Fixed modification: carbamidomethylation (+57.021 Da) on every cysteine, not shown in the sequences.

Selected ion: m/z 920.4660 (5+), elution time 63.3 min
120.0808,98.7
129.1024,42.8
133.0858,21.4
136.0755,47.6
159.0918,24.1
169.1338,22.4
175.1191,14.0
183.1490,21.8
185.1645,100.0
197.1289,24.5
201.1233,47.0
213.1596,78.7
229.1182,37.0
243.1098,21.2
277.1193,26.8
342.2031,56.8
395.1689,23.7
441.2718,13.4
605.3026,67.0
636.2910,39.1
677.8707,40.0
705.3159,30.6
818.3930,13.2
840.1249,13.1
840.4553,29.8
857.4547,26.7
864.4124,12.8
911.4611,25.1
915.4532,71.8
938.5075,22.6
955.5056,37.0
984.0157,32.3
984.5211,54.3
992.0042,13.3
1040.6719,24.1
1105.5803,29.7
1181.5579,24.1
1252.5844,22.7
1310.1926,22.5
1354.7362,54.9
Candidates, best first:
  LVEVLDDPNEDHLYM(+15.99)VFELVNQGPVMEVPTLKPLSEDQAR picked at isotope +3, moderate
  LVEVLDDPN(+0.98)EDHLYM(+15.99)VFELVNQGPVMEVPTLKPLSEDQAR picked at isotope +2, very weak
  LVEVLDDPNEDHLYM(+15.99)VFELVN(+0.98)QGPVMEVPTLKPLSEDQAR picked at isotope +2, very weak
Deamidation and a 13C precursor both add about 1 Da.
Protein match: Calcium/calmodulin-dependent protein kinase kinase 2 (CAMKK2, Q96RR4) | Taxon: Homo sapiens | Measured neutral mass: 4597.294 Da (M+3 peak)
Ion assignments under the best match: 120.0808 -> Imm-F, 136.0755 -> Imm-Y, 169.1338 -> internal PV-CO, 175.1191 -> y1, 185.1645 -> a2, 197.1289 -> internal PV, 201.1233 -> internal LS, 213.1596 -> b2, 229.1182 -> internal VE, 243.1098 -> internal NQ, 277.1193 -> internal FE, 342.2031 -> b3, 441.2718 -> b4, 677.8707 -> y12 2+, 705.3159 -> y6, 818.3930 -> y7, 857.4547 -> y15 2+, 915.4532 -> y8, 955.5056 -> y17 2+, 984.0157 -> y18 2+, 984.5211 -> y18 2+ 13C, 1354.7362 -> y12

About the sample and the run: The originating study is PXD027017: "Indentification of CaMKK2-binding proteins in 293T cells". Sample from Homo sapiens. For digestion, trypsin was used. Spectra were acquired by HCD fragmentation; the instrument was Q Exactive.